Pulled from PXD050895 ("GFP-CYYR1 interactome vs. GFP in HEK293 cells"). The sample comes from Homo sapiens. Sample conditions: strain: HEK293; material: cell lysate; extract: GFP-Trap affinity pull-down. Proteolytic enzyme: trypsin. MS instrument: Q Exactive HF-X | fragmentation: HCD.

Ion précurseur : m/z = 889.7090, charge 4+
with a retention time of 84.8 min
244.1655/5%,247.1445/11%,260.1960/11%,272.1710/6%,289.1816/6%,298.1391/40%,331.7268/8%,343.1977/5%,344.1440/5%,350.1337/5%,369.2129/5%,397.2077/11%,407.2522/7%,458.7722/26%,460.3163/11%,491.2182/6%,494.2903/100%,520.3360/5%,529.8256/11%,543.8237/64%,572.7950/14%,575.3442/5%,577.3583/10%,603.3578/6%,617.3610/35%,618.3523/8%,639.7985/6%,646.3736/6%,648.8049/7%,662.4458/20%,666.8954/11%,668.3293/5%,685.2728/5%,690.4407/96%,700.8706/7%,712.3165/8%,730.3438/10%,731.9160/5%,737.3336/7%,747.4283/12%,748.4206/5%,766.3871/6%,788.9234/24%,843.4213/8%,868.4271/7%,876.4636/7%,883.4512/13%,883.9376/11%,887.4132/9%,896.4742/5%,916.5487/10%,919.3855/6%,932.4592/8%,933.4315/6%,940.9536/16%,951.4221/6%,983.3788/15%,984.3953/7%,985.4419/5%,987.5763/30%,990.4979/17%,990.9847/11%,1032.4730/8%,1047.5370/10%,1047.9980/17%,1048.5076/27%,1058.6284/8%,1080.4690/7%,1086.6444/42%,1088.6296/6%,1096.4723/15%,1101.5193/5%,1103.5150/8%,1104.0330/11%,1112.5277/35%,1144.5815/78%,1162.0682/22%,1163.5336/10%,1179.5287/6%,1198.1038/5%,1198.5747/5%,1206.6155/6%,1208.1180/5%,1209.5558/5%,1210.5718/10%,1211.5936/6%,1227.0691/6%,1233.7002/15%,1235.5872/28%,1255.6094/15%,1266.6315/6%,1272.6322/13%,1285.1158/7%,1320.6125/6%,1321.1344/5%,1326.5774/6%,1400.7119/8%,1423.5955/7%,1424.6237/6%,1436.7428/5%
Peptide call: RLHLGIPEAVFVEDVDSFMKQPGNETADTVLK (0.99)
PTMs: none
Mass error: -0.3 ppm
Bonds covered: 25 of 31
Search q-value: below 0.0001
Protein match: Prefoldin subunit 3 (VBP1, P61758)
Position in protein: 20-51
Neutral mass: 3554.807 Da
Marked peaks:
260.1960  y2
460.3163  y4
575.3442  y5
646.3736  y6
747.4283  y7
876.4636  y8
990.4979  y9
1047.5370  y10
1144.5815  y11
572.7950  y11^2
1272.6322  y12
1400.7119  y13
700.8706  y13^2
766.3871  y14^2
883.4512  y16^2
940.9536  y17^2
1047.9980  y19^2
1112.5277  y20^2
1162.0682  y21^2
1235.5872  y22^2
1285.1158  y23^2
407.2522  b3
520.3360  b4
577.3583  b5
289.1816  b5^2
690.4407  b6
916.5487  b8
458.7722  b8^2
987.5763  b9
494.2903  b9^2
1086.6444  b10
543.8237  b10^2
1233.7002  b11
617.3610  b11^2
666.8954  b12^2
788.9234  b14^2
1206.6155  b21^2
1255.6094  y12-NH3
932.4592  y17-NH3^2
1103.5150  y20-H2O^2
1104.0330  y20-NH3^2
1227.0691  y22-NH3^2
1198.1038  b21-NH3^2
662.4458  a6
247.1445  internal-VF
298.1391  internal-PEA
344.1440  internal-VED
350.1337  internal-DSF
397.2077  internal-GIPE
1048.5076  y19^2 13C